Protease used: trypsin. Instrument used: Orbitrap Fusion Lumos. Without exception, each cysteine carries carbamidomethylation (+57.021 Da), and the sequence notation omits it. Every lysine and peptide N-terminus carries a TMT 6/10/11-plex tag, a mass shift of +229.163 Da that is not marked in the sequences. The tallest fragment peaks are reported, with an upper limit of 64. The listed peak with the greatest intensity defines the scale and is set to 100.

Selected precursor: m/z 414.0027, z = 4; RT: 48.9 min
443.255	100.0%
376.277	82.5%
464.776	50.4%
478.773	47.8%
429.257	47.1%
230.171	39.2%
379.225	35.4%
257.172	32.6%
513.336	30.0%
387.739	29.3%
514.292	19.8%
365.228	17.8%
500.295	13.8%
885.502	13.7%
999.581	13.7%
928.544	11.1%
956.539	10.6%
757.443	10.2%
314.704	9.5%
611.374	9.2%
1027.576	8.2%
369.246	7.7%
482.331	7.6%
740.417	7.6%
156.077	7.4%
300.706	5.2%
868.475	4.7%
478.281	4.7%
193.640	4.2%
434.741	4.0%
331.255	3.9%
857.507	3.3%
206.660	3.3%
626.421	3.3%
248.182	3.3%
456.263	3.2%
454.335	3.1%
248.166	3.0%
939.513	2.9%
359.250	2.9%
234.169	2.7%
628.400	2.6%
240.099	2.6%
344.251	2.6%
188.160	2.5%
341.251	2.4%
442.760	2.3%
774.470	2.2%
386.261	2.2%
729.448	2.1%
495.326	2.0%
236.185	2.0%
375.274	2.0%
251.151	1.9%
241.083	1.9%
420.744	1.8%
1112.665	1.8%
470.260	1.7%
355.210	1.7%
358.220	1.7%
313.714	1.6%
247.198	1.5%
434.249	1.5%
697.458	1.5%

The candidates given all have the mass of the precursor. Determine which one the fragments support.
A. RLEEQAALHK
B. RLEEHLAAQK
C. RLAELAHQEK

RLEEQAALHK, choice A.

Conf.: 99%
Fragment annotation: 376.277 [y1]; 513.336 [y2]; 257.172 [y2²⁺]; 626.421 [y3]; 313.714 [y3²⁺]; 697.458 [y4]; 193.640 [b1²⁺]; 628.400 [b3]; 314.704 [b3²⁺]; 757.443 [b4]; 379.225 [b4²⁺]; 885.502 [b5]; 443.255 [b5²⁺]; 956.539 [b6]; 478.773 [b6²⁺]; 1027.576 [b7]; 514.292 [b7²⁺]; 359.250 [y1-NH3]; 495.326 [y2-H2O]; 482.331 [b2-NH3]; 611.374 [b3-NH3]; 740.417 [b4-NH3]; 868.475 [b5-NH3]; 434.249 [b5-H2O²⁺]; 434.741 [b5-NH3²⁺]; 939.513 [b6-NH3]; 470.260 [b6-NH3²⁺]; 729.448 [a4]; 857.507 [a5]; 928.544 [a6]; 999.581 [a7]; 251.151 [LH internal]; 230.171 [tag ion]